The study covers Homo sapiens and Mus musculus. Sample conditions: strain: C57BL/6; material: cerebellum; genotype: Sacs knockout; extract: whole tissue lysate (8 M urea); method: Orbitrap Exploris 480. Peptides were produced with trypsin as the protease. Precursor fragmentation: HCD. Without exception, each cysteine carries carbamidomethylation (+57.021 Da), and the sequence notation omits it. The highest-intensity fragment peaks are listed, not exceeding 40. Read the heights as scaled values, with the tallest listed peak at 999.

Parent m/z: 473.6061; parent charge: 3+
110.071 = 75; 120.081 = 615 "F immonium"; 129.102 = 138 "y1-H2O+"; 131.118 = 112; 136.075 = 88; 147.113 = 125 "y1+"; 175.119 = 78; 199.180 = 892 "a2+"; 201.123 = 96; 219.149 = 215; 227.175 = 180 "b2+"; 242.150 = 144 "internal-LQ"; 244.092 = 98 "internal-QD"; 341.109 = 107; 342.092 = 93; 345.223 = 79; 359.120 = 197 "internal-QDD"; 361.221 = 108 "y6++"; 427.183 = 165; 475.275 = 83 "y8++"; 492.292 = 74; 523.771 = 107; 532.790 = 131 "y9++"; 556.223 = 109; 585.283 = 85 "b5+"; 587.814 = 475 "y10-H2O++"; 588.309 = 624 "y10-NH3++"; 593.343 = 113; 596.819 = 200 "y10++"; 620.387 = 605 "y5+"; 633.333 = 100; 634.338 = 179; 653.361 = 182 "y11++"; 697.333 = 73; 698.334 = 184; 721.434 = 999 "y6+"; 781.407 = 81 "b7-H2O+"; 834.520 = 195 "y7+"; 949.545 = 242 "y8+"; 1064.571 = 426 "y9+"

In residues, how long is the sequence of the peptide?
The peptide has 12 residues.

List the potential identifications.
#1 LLQDDITFGLRK: 99%

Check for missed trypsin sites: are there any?
Yes, 1; the enzyme did not cut after R11.

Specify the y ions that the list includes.
y1, y5, y6, y7, y8, y9, y10 and y11.

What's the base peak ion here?
The peak at m/z 721.434 belongs to y6+, i.e. the last 6 residues (TFGLRK), charge 1+.